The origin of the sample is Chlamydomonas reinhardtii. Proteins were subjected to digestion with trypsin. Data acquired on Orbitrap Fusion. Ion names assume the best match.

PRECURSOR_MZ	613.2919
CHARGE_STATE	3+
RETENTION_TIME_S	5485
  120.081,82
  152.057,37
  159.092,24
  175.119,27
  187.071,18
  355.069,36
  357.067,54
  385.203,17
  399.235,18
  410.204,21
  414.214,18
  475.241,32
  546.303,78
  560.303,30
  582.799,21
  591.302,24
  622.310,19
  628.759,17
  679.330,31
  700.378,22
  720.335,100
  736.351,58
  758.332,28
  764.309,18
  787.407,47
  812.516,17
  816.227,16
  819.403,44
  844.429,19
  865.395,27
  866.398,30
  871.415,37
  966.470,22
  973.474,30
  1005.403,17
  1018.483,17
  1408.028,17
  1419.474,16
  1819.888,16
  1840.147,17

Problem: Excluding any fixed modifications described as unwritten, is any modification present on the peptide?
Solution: No modification to report.

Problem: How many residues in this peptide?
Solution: A total of 16 residues.

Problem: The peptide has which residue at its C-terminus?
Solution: Arginine, R.

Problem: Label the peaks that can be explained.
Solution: y1 at 175.119 | y3 at 475.241 | y4 at 622.310 | y5 at 679.330 | y6 at 736.351 | y7 at 865.395 | b3 at 399.235 | b4 at 546.303 | b6 at 700.378 | b7 at 787.407 | b8 at 844.429 | b9 at 973.474 | b7-H2O++ at 385.203 | internal-GE at 187.071 | immonium F at 120.081 | immonium W at 159.092 | y7 isotope at 866.398

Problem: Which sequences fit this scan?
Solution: RLEFPGSGEEGGFWNR (confident, 99%)

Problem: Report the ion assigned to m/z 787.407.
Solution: Identity of m/z 787.407: b7 - the first 7 residues (RLEFPGS), charge 1+.

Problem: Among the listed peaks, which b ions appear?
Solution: b3, b4, b6, b7, b8 and b9.

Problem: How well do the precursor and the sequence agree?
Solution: The theoretical value, m/z 613.2921, yields a relative error of -0.3 ppm.